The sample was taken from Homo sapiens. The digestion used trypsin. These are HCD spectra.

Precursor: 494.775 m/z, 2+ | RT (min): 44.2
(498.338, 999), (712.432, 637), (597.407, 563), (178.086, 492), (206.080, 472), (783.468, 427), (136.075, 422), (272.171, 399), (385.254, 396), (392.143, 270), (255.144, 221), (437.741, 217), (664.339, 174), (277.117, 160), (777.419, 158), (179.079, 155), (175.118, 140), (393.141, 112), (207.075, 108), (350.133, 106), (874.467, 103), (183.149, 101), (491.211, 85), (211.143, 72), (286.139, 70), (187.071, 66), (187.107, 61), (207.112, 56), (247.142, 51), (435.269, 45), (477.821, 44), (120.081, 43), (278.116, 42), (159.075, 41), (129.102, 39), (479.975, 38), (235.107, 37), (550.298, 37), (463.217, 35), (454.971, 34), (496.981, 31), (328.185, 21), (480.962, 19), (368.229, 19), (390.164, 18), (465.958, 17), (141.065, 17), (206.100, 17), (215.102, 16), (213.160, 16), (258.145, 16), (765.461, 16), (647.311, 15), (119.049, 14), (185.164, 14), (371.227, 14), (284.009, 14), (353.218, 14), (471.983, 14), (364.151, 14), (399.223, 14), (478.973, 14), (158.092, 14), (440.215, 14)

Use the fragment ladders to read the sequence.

The precursor m/z of 494.775 at charge 2+ translates to a neutral mass of 987.535 Da.

The y-ion series, read from the C-terminus, with a start of 19.018 (water plus a proton):
y1 175.118: +156.100 = R
y2 272.171: +97.053 = P
y3 385.254: +113.083 = L/I
y4 498.338: +113.084 = L/I
y5 597.407: +99.069 = V
y6 712.432: +115.025 = D
y7 783.468: +71.036 = A
Step from the last y ion to MH+: 205.07 = Y with the terminal +42.01

b series | from N-terminus | start H+ (1.007):
b1 206.080: +205.073 = Y with the terminal +42.01
b2 277.117: +71.037 = A
b3 392.143: +115.026 = D
b4 491.211: +99.068 = V

For the matched peptide, (+42.01)-YADVIIPR, the calculated mass is 987.539 Da. Caveat: nothing in these steps tells L from I.

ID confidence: 99%
Peaks accounted for:
136.075: imm. Y
158.092: y1-NH3
159.075: int(AD-CO)
175.118: y1
178.086: a1
183.149: int(IP-CO)
185.164: int(VI-CO)
187.071: int(AD)
187.107: int(DV-CO)
206.080: b1
211.143: int(IP)
213.160: int(VI)
215.102: int(DV)
255.144: y2-NH3
272.171: y2
277.117: b2
286.139: int(ADV)
328.185: int(DVI)
364.151: a3
368.229: y3-NH3
385.254: y3
392.143: b3
399.223: int(ADVI)
463.217: a4
491.211: b4
498.338: y4
597.407: y5
712.432: y6
765.461: y7-H2O
783.468: y7